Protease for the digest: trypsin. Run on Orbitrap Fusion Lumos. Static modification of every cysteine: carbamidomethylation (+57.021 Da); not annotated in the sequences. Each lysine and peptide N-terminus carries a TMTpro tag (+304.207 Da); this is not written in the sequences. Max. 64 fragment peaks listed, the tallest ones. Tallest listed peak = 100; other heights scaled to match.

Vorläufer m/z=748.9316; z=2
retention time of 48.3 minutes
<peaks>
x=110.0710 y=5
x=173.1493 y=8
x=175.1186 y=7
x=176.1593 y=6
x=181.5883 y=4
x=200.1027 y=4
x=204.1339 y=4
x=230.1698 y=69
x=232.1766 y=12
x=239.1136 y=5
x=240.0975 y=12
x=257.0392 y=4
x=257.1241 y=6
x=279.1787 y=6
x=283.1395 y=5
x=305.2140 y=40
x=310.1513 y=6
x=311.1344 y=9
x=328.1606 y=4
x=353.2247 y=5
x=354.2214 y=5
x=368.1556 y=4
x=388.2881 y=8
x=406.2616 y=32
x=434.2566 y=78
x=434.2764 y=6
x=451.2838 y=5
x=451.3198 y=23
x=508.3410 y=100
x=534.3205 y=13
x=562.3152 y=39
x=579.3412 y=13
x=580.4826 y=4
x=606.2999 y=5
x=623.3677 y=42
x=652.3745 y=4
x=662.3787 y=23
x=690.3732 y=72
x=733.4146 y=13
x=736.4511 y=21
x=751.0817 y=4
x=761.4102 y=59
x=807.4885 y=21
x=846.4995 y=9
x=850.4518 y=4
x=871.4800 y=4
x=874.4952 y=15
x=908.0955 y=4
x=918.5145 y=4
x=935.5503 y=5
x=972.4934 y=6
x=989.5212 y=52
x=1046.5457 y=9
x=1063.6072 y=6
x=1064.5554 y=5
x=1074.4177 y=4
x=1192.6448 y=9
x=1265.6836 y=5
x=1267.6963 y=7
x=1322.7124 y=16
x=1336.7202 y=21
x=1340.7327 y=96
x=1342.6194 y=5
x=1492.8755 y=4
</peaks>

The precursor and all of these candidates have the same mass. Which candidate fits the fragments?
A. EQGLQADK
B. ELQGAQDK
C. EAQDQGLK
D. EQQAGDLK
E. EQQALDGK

Option: E; peptide: EQQALDGK.

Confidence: firm, 99%
Peak identities:
y1 451.3198
y2 508.3410
y3 623.3677
y4 736.4511
y5 807.4885
y6 935.5503
y7 1063.6072
b1 434.2566
b2 562.3152
b3 690.3732
b4 761.4102
b5 874.4952
b6 989.5212
b7 1046.5457
y6-NH3 918.5145
b6-NH3 972.4934
a1 406.2616
a2 534.3205
a3 662.3787
a4 733.4146
a5 846.4995
int QA 200.1027
int QQ 257.1241
int QQA 328.1606
intact tag 305.2140